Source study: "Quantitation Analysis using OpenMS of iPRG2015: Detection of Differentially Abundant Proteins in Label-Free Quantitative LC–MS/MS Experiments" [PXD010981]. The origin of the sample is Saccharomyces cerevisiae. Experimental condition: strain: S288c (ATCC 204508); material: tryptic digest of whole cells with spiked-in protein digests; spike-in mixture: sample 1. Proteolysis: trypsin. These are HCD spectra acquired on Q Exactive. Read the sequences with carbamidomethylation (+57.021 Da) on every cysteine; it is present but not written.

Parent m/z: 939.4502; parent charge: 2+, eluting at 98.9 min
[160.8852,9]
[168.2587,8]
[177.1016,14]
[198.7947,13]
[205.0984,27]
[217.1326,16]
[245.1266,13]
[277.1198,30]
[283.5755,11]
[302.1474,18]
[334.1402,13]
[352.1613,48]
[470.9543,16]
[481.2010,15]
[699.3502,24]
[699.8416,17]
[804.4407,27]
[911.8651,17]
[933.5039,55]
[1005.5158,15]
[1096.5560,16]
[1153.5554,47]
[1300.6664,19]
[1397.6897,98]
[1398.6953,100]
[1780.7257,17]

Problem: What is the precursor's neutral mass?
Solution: 1876.886 Da, found by subtracting 1.00728 from the m/z and multiplying the difference by 2.

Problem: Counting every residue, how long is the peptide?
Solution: The peptide is 16 residues long.

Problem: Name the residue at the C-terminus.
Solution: K, lysine.

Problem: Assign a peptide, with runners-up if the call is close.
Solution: FGFEPFGYESTDQILK, 99%

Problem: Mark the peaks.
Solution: 804.4407 y7, 933.5039 y8, 1096.5560 y9, 1153.5554 y10, 1300.6664 y11, 1397.6897 y12, 699.3502 y12^2, 205.0984 b2, 352.1613 b3, 481.2010 b4, 177.1016 a2, 217.1326 internal-PF-CO, 245.1266 internal-PF, 277.1198 internal-FE, 302.1474 internal-PFG, 334.1402 internal-GFE, 1398.6953 y12 iso1

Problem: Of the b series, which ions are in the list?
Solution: b2, b3 and b4.